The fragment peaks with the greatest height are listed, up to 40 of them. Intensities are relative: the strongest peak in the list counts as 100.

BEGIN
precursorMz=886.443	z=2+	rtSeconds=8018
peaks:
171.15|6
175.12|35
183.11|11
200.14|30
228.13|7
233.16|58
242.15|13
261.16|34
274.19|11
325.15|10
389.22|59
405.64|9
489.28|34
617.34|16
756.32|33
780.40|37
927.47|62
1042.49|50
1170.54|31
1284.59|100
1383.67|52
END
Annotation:
- 175.12: y1
- 274.19: y2
- 489.28: y4
- 617.34: y5
- 780.40: y6
- 927.47: y7
- 1042.49: y8
- 1170.54: y9
- 1284.59: y10
- 1383.67: y11
- 261.16: b2
- 389.22: b3
- 233.16: a2
- 200.14: internal-QV-CO
- 228.13: internal-QV
- 242.15: internal-IQ
Shortlist:
#1 FIQVNQDFYQSQVR | high, 99%
Elemental formula: C80H118N22O24 | Explained intensity: 90% | Precursor neutral mass: 1770.871 Da | Peptide ends: one end was not made by the enzyme

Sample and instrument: Sample details: organism: Trichodesmium; material: colonies of mixed morphology; setting: open ocean surface, subtropical Atlantic; extract: SDS protein extract, tryptic digest. Proteolytic enzyme: trypsin. The measurements were made on Q Exactive HF.